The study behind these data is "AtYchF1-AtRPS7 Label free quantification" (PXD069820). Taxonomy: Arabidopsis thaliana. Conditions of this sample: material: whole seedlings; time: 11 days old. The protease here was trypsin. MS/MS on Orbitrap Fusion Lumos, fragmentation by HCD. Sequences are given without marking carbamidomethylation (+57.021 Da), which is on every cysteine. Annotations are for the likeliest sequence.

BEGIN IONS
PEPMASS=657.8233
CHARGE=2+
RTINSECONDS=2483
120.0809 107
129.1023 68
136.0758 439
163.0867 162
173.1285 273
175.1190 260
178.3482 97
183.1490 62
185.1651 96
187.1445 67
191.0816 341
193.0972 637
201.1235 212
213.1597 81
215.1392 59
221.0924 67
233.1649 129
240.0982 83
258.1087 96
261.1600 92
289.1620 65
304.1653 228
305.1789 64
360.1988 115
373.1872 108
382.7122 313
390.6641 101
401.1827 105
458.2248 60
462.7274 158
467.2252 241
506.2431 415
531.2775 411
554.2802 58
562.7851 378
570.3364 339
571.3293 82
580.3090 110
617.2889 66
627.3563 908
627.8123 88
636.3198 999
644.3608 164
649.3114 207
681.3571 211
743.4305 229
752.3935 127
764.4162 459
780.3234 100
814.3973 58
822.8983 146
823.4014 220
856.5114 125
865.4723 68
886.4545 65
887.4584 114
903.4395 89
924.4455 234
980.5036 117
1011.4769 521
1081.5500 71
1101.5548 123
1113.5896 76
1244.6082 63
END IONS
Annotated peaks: 175.1190 is y1 +R | 289.1620 is y2 +N | 360.1988 is y3 +A | 570.3364 is y5 +PL | 627.3563 is y6 +G | 764.4162 is y7 +H | 382.7122 is y7²⁺ | 924.4455 is y8 +C | 462.7274 is y8²⁺ | 1011.4769 is y9 +S | 506.2431 is y9²⁺ | 562.7851 is y10²⁺ +L | 191.0816 is b1 +[Carbamyl]-F | 304.1653 is b2 +L | 373.1872 is b3-H2O | 163.0867 is a1 | 649.3114 is p-NH3²⁺ | 173.1285 is internal-LS-CO | 201.1235 is internal-LS | 120.0809 is Imm-F
Sequences that fit: {"[Carbamyl]-FLSCHGPLANR": "85%"}
Mods: carbamylation on the N-terminus
Precursor error: +1.6 ppm
Matched intensity: 47%
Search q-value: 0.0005